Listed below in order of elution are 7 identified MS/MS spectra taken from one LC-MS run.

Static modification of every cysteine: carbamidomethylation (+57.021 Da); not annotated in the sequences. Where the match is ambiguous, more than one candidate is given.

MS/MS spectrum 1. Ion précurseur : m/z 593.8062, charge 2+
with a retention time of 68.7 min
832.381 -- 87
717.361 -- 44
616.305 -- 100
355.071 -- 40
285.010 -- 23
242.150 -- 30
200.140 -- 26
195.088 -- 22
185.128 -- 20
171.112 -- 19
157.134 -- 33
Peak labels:
mz,ion
616.305,y6
717.361,y7 +T
832.381,y8 +D
185.128,b2 +AL
242.150,b3 +G
157.134,a2
171.112,int(LG)
First choice: ALGIDTPAESGR [0.90]
Monoisotopic mass: 1185.5990 Da | Mass error: -0.9 ppm | Share of listed intensity explained: 75% | Protein: Folate-binding protein (PA0759, Q9I5H0)

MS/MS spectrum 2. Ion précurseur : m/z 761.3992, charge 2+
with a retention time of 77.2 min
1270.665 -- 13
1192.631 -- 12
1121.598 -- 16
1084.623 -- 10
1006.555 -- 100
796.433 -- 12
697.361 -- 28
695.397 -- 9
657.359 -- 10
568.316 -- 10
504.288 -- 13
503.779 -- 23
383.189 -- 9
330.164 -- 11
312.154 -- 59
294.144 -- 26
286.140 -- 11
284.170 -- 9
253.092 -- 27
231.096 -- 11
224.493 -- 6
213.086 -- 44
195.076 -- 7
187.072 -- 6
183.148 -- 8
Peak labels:
mz,ion
284.170,y2 +HK
568.316,y5 +GQV
697.361,y6 +E
796.433,y7 +V
1006.555,y9 +PL
503.779,y9^2+
1121.598,y10 +D
1192.631,y11 +A
231.096,b2 +ET
330.164,b3 +V
213.086,b2-H2O
312.154,b3-H2O
383.189,b4-H2O
187.072,int(AD)
286.140,int(VAD)
First choice: ETVADPLVEGQVHK [0.99]
Monoisotopic mass: 1520.7835 Da | Mass error: +0.2 ppm | Share of listed intensity explained: 74% | Protein: NADH-quinone oxidoreductase subunit B (nuoB, Q9I0K0)

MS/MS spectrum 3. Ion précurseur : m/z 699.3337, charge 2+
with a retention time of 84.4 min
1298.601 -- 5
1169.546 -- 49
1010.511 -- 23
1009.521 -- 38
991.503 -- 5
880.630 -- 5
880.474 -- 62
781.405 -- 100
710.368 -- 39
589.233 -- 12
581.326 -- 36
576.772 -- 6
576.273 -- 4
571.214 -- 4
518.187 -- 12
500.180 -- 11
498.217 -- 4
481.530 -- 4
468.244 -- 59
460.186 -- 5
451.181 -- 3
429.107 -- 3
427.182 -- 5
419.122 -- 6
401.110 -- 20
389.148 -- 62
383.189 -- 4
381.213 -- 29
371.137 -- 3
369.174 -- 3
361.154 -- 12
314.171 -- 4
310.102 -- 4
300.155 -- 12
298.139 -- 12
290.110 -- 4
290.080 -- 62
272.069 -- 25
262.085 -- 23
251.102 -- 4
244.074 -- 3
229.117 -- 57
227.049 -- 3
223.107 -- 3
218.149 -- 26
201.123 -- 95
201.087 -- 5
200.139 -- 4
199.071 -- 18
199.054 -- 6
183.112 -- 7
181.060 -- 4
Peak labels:
mz,ion
218.149,y2 +AK
381.213,y3 +Y
468.244,y4 +S
581.326,y5 +I
710.368,y6 +E
781.405,y7 +A
880.474,y8 +V
1009.521,y9 +E
1169.546,y10 +C
229.117,b2 +VE
389.148,b3 +C
518.187,b4 +E
200.139,y2-H2O
991.503,y9-H2O
576.273,y10-H2O^2+
371.137,b3-H2O
500.180,b4-H2O
201.123,a2
361.154,a3
201.087,int(AE)
223.107,int(SY-CO)
251.102,int(SY)
262.085,int(EC-CO)
272.069,int(EC-H2O)
290.080,int(EC)
300.155,int(EVA)
314.171,int(AEI)
401.110,int(ECE-H2O)
419.122,int(ECE)
460.186,int(CEVA)
First choice: VECEVAEISYAK [0.99]
Monoisotopic mass: 1396.6544 Da | Mass error: -1.1 ppm | Share of listed intensity explained: 86% | Protein: cAMP-activated global transcriptional regulator Vfr (vfr, P55222)

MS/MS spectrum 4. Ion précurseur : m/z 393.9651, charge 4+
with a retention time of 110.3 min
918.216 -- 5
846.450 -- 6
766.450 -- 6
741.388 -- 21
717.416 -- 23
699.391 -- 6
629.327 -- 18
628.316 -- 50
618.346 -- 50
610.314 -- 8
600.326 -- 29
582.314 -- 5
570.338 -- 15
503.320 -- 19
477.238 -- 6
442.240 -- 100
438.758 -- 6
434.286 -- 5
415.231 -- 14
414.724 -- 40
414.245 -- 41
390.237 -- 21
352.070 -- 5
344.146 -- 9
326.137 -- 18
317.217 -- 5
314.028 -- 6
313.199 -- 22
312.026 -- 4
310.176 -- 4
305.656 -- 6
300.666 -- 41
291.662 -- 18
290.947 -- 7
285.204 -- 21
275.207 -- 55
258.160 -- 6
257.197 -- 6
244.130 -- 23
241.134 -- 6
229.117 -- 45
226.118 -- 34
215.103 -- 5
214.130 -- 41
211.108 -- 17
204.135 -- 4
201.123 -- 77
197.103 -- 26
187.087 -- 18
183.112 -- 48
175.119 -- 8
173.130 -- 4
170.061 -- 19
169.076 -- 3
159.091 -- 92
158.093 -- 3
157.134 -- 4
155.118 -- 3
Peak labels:
mz,ion
275.207,y2 +KK
390.237,y3 +D
503.320,y4 +L
618.346,y5 +D
717.416,y6 +V
846.450,y7 +E
214.130,b2 +GR
313.199,b3 +V
442.240,b4 +E
628.316,b5 +W
257.197,y2-H2O
414.724,y7-H2O^2+
197.103,b2-NH3
610.314,b5-H2O
305.656,b5-H2O^2+
285.204,a3
414.245,a4
600.326,a5
201.123,int(VE-CO)
211.108,int(VE-H2O)
215.103,int(VD)
229.117,int(VE)
244.130,int(DK)
326.137,int(EVD-H2O)
344.146,int(EVD)
159.091,imm(W)
First choice: GRVEWVEVDLDKK [0.99]
Monoisotopic mass: 1571.8308 Da | Mass error: +0.3 ppm | Share of listed intensity explained: 70% | Protein: Small ribosomal subunit protein uS4 (rpsD, O52759)

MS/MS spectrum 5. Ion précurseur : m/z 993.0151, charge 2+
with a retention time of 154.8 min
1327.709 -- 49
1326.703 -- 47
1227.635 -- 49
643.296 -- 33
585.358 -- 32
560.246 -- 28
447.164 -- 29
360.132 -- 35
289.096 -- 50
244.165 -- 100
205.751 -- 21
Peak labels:
mz,ion
244.165,y2 +PK
585.358,y5 +VEI
1227.635,y11
1326.703,y12 +V
560.246,b5
289.096,int(CQ)
360.132,int(CQA)
447.164,int(SCQA)
1327.709,y12 isotope
First choice: LSCQAVVADEDLVVEIPK [0.90]
Monoisotopic mass: 1984.0187 Da | Mass error: -1.5 ppm | Share of listed intensity explained: 89% | Protein: 2Fe-2S ferredoxin (fdx, Q51383)

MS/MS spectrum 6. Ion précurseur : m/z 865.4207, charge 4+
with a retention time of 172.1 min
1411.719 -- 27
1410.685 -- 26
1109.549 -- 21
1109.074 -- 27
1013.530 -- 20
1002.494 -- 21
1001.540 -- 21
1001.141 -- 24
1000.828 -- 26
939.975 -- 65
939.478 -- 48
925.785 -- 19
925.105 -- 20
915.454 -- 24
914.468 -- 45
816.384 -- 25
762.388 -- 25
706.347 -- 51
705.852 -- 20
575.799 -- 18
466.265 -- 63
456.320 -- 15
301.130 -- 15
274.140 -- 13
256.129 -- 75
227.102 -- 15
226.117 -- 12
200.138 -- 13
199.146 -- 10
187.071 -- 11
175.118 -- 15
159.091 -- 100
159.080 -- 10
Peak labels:
mz,ion
466.265,y4
914.468,y8
1013.530,y9 +V
575.799,y10^2+ +H
1410.685,y12 +PY
705.852,y12^2+
762.388,y13^2+ +L
939.478,y17^2+
1109.074,y20^2+ +PEI
274.140,b3 +SSV
816.384,b7
256.129,b3-H2O
187.071,int(GE)
199.146,int(VV)
226.117,int(PAG)
227.102,int(PE)
301.130,int(WN)
159.091,imm(W)
939.975,y17^2+ isotope
First choice: SSVWNLESDSHPEIPAGELPYHVVAYDYGVK [0.90]
Monoisotopic mass: 3457.6467 Da | Mass error: +2.0 ppm | Share of listed intensity explained: 67% | Protein: Carbamoyl phosphate synthase small chain (carA, P38098)

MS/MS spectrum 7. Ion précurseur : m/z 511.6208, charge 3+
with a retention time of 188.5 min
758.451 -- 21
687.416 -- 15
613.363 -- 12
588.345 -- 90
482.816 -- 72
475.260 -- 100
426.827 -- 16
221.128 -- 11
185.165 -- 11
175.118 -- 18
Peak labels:
mz,ion
175.118,y1 +R
475.260,y4 +NSV
588.345,y5 +I
687.416,y6 +V
758.451,y7 +A
221.128,a2
First choice: TFNEVALAVINSVR [0.90]
Monoisotopic mass: 1531.8358 Da | Mass error: +3.1 ppm | Share of listed intensity explained: 70% | Protein: ADP-L-glycero-D-manno-heptose-6-epimerase (hldD, Q9HYQ8)

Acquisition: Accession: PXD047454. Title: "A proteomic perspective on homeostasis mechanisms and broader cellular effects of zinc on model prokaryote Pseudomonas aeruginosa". Origin (species): Pseudomonas aeruginosa PAO1. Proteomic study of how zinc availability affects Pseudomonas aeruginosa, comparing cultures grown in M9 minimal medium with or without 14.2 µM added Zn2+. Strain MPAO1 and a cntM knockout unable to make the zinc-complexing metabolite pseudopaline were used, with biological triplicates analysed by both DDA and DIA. The sample: material: cells; medium: M9 minimal medium; time: 16 h (mid-log phase). The sample was digested using trypsin. Measured on Q Exactive.